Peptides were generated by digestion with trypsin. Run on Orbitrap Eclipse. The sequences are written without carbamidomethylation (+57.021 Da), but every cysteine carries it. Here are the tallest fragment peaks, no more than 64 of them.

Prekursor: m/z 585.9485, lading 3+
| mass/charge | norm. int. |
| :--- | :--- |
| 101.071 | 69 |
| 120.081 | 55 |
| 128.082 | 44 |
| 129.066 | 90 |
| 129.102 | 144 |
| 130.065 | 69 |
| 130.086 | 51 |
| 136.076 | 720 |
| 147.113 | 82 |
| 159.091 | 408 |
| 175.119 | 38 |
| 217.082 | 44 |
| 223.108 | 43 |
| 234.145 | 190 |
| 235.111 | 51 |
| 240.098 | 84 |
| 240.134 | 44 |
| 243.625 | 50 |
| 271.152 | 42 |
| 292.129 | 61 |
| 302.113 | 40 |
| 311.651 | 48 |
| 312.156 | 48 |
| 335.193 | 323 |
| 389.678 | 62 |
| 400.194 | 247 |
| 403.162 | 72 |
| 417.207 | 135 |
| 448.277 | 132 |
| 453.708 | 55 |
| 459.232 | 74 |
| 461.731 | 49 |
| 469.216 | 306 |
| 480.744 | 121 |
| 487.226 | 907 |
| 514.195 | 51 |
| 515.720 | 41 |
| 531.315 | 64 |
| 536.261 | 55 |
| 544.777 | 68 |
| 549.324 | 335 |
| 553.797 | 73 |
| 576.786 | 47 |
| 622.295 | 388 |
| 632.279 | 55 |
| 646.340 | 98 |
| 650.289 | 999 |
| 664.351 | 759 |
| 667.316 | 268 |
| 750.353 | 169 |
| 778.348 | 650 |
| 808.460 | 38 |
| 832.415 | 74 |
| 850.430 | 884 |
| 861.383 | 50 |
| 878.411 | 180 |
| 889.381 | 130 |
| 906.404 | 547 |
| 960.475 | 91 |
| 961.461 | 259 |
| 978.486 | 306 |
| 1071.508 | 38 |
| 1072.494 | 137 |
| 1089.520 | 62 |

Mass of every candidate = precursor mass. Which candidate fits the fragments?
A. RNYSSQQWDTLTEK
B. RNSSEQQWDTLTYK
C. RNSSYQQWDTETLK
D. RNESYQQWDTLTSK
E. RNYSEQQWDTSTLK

Choose D, RNESYQQWDTLTSK. Matched fragment ions of the b and y series: 2 for A, 3 for B, 3 for C, 16 for D and 12 for E.

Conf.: 99%
Labelled peaks:
| m/z | ion |
|---|---|
| 147.113 | y1 |
| 234.145 | y2 |
| 335.193 | y3 |
| 448.277 | y4 |
| 549.324 | y5 |
| 664.351 | y6 |
| 850.430 | y7 |
| 978.486 | y8 |
| 271.152 | b2 |
| 400.194 | b3 |
| 487.226 | b4 |
| 650.289 | b5 |
| 778.348 | b6 |
| 389.678 | b6 2+ |
| 906.404 | b7 |
| 453.708 | b7 2+ |
| 129.102 | y1-H2O |
| 130.086 | y1-NH3 |
| 531.315 | y5-H2O |
| 646.340 | y6-H2O |
| 832.415 | y7-H2O |
| 417.207 | y7-NH3 2+ |
| 960.475 | y8-H2O |
| 961.461 | y8-NH3 |
| 480.744 | y8-H2O 2+ |
| 1089.520 | y9-NH3 |
| 544.777 | y9-H2O 2+ |
| 469.216 | b4-H2O |
| 235.111 | b4-H2O 2+ |
| 632.279 | b5-H2O |
| 889.381 | b7-NH3 |
| 459.232 | a4 |
| 622.295 | a5 |
| 750.353 | a6 |
| 878.411 | a7 |
| 217.082 | int. ES |
| 292.129 | int. YQ |
| 302.113 | int. WD |
| 403.162 | int. WDT |
| 101.071 | Q immonium |
| 136.076 | Y immonium |